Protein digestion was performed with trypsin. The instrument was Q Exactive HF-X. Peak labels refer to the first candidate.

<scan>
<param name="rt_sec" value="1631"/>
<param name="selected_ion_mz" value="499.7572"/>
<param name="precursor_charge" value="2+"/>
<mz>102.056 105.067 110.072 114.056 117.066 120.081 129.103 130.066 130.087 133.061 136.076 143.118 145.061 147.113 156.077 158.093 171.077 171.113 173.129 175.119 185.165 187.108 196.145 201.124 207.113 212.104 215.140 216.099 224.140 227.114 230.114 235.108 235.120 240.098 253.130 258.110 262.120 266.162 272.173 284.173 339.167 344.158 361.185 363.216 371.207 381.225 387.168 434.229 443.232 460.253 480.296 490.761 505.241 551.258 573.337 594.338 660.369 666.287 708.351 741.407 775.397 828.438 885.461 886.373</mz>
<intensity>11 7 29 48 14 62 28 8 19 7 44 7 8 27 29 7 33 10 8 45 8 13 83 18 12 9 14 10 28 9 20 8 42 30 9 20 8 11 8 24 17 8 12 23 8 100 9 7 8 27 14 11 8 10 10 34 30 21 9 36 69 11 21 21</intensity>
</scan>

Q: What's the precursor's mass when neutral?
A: Take the m/z, subtract 1.00728, multiply what remains by 2, and you get 997.500 Da.

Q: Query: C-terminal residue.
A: The residue is lysine (K).

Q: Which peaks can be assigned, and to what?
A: y1 +K = 147.113 | y2 +H = 284.173 | y3 +P = 381.225 | y4 +V = 480.296 | y5 +N = 594.338 | y6 +F = 741.407 | y6 2+ = 371.207 | y7 +S = 828.438 | y8 +G = 885.461 | y8 2+ = 443.232 | b1 +(ac)-A = 114.056 | b2 +G = 171.077 | b3 +S = 258.110 | y1-H2O = 129.103 | y1-NH3 = 130.087 | y2-H2O = 266.162 | y3-H2O = 363.216 | y8-H2O 2+ = 434.229 | b3-H2O = 240.098 | b4-H2O = 387.168 | a3 = 230.114 | int. GS-CO = 117.066 | int. GS = 145.061 | int. SF-CO = 207.113 | int. SF = 235.108 | int. PH = 235.120 | int. FN = 262.120 | Imm-H = 110.072 | Imm-F = 120.081

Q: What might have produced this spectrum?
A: (ac)-AGSFNVPHK (0.99)

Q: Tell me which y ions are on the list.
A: y1, y2, y3, y4, y5, y6, y7 and y8.

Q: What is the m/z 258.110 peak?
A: You are looking at b3 at m/z 258.110, which corresponds to the first 3 residues (AGS), charge 1+.

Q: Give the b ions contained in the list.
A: b1, b2 and b3.